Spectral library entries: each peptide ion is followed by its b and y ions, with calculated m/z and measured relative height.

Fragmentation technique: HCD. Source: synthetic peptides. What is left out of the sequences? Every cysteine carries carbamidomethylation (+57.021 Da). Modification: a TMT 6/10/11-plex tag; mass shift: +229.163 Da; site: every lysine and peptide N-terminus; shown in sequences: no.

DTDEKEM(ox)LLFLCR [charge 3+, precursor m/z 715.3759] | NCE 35
175.1190 <76> (y_1)
335.1496 <14> (y_2)
345.1971 <48> (b_1)
446.2448 <10> (b_2)
448.2337 <13> (y_3)
524.2898 <26> (b_5++)
561.2718 <100> (b_3)
588.8110 <59> (b_6++)
595.3021 <19> (y_4)
662.3287 <31> (b_7++)
690.3144 <17> (b_4)
708.3862 <19> (y_5)
718.8708 <24> (b_8++)
727.9067 <5> (y_9++)
775.4128 <30> (b_9++)
792.4280 <10> (y_10++)
821.4702 <16> (y_6)
848.9470 <13> (b_10++)
849.9415 <9> (y_11++)
900.4653 <8> (y_12++)
905.4891 <14> (b_11++)
985.5044 <7> (b_12++)

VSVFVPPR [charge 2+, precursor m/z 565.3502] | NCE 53
175.1190 <63> (y_1)
272.1717 <18> (y_2)
329.2386 <44> (b_1)
369.2245 <32> (y_3)
416.2707 <100> (b_2)
468.2929 <5> (y_4)
515.3391 <88> (b_3)
615.3613 <2> (y_5)
662.4075 <36> (b_4)
714.4297 <1> (y_6)
761.4759 <2> (b_5)
801.4617 <3> (y_7)

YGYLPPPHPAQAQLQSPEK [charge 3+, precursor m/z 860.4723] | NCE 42
376.2757 <25> (y_1)
393.2336 <8> (b_1)
450.2550 <23> (b_2)
505.3183 <4> (y_2)
577.8134 <4> (b_8++)
602.3711 <36> (y_3)
613.3184 <78> (b_3)
626.3398 <1> (b_9++)
689.4031 <19> (y_4)
725.8876 <1> (b_11++)
726.4024 <100> (b_4)
817.4617 <5> (y_5)
823.4551 <5> (b_5)
825.4355 <1> (b_13++)
930.5458 <5> (y_6)
1058.6044 <2> (y_7)
1129.6415 <1> (y_8)
1425.7899 <1> (y_11)